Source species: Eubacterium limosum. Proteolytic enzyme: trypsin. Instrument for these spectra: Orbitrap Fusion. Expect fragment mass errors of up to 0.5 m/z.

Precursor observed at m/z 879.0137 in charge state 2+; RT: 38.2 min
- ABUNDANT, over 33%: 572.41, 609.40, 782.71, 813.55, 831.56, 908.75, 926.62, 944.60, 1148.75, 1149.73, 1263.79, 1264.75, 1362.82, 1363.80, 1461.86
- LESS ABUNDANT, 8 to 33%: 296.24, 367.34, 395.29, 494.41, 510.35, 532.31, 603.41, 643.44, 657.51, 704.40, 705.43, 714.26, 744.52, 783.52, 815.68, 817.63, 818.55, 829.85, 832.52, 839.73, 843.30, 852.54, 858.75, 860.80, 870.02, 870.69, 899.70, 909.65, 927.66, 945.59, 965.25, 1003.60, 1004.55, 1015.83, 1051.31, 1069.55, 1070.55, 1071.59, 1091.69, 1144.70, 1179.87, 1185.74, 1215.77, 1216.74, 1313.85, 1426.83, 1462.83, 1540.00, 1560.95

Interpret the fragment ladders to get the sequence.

The precursor sits at m/z 879.0137 with charge 2+, so the neutral mass is 1756.013 Da.

y-ion series, C-terminus onward, starting at 19.018 (water plus a proton):
y? 572.41: +553.39 = a gap (residues unknown)
y? 643.44: +71.03 = A
y? 744.52: +101.08 = T
y? 831.56: +87.04 = S
y? 944.60: +113.04 = L/I
y? 1091.69: +147.09 = F
y? 1148.75: +57.06 = G
y? 1263.79: +115.04 = D
y? 1362.82: +99.03 = V
y? 1461.86: +99.04 = V
y? 1560.95: +99.09 = V
Last y ion to whole peptide (MH+): 196.07 = a gap consistent with P + V

b ions, from the N-terminus, starting at a proton (1.007):
b? 296.24: +295.23 = a gap (residues unknown)
b? 395.29: +99.05 = V
b? 494.41: +99.12 = V
b? 609.40: +114.99 = D
b? 813.55: +204.15 = a gap consistent with F + G, or G + M(+15.99)
b? 926.62: +113.07 = L/I
b? 1185.74: +259.12 = a gap consistent with C(+57.02) + V, or K/Q + M
b? 1313.85: +128.11 = a gap consistent with K/Q, or A + G
b? 1426.83: +112.98 = L/I
b? 1540.00: +113.17 = L/I
Difference between MH+ less water and the last b ion: 199.01 = a gap consistent with A + K/Q

Partial sequence: {196.07}VVVDGFLSTA{128.11}LL{199.01}. L is written for L/I.

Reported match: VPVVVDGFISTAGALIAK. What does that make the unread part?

196.07 Da is VP, whose residues add up to 196.121.
128.11 Da is GA, whose residues add up to 128.059.
199.01 Da is AK, whose residues add up to 199.132.
Calculated mass 1756.013 Da; observed 1756.013 Da.

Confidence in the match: 0.99
Peak identities: 296.24 = b3, 367.34 = a4, 395.29 = b4, 494.41 = b5, 572.41 = y6, 609.40 = b6, 643.44 = y7, 744.52 = y8, 813.55 = b8, 829.85 = y17++, 831.56 = y9, 832.52 = y9 13C, 870.02 = p-H2O++, 926.62 = b9, 927.66 = b9 13C, 944.60 = y10, 945.59 = y10 13C, 1091.69 = y11, 1148.75 = y12, 1149.73 = y12 13C, 1185.74 = b12, 1263.79 = y13, 1264.75 = y13 13C, 1313.85 = b14, 1362.82 = y14, 1363.80 = y14 13C, 1426.83 = b15, 1461.86 = y15, 1462.83 = y15 13C, 1540.00 = b16, 1560.95 = y16